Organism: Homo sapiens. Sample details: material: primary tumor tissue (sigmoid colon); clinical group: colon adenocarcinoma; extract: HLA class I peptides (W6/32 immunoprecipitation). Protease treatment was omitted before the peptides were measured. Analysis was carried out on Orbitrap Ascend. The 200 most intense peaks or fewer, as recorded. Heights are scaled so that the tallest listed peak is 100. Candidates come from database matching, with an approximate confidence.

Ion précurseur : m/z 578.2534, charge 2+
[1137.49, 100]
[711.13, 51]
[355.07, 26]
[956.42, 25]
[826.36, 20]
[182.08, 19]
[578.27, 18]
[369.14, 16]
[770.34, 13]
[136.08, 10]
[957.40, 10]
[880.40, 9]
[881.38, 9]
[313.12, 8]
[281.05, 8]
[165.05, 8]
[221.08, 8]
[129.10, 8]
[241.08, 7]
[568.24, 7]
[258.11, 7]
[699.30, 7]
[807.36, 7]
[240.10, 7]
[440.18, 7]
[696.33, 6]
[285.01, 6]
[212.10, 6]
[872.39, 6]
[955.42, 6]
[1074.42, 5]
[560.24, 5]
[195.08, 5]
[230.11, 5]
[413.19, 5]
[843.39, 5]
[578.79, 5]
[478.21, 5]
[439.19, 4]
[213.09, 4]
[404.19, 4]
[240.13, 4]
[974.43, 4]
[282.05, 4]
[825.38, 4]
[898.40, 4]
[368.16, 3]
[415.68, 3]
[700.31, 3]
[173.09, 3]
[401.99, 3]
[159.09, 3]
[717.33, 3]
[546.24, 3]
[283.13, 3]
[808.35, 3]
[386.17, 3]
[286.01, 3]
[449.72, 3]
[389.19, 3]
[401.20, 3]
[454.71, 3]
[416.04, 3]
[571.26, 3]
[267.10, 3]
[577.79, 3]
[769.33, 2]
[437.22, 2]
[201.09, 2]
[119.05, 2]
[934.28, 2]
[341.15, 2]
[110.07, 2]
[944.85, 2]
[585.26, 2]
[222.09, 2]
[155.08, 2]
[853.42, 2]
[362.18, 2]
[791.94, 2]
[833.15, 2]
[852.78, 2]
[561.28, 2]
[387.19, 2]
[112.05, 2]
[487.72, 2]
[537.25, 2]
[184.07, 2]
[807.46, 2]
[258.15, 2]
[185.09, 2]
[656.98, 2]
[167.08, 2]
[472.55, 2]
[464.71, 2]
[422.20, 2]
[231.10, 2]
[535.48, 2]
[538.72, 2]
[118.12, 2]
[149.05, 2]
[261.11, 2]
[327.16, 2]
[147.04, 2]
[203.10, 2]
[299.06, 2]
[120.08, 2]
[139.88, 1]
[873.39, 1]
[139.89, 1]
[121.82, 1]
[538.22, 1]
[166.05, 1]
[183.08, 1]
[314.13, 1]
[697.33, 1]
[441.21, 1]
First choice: QEQAEKEMY
ID confidence: 99%
Modifications: none
Elemental formula: C48H74N12O19S
Calculated monoisotopic mass: 1154.4914 Da
Mass error: +0.7 ppm
Bonds covered: 5 of 8
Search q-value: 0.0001
Source protein: Deubiquitinating protein VCPIP1 (VCPIP1, Q96JH7)
Position in protein: 886-894
Taxon: Homo sapiens
Peaks accounted for:
136.08 → Imm-Y
182.08 → y1
183.08 → y1 M+1
230.11 → a2
240.10 → b2-H2O
241.08 → b2-NH3
258.11 → b2
313.12 → y2
314.13 → y2 M+1
341.15 → y5-H2O²⁺
368.16 → b3-H2O
369.14 → b3-NH3
386.17 → b3
387.19 → internal EKE
389.19 → internal KEM
413.19 → b7-H2O²⁺
422.20 → b7²⁺
439.19 → b4-H2O
440.18 → b4-NH3
487.72 → b8²⁺
568.24 → b5-H2O
696.33 → b6-H2O
699.30 → y5
700.31 → y5 M+1
770.34 → y6
825.38 → b7-H2O
826.36 → b7-NH3
843.39 → b7
881.38 → y7-NH3
898.40 → y7
956.42 → b8-H2O
957.40 → b8-NH3
974.43 → b8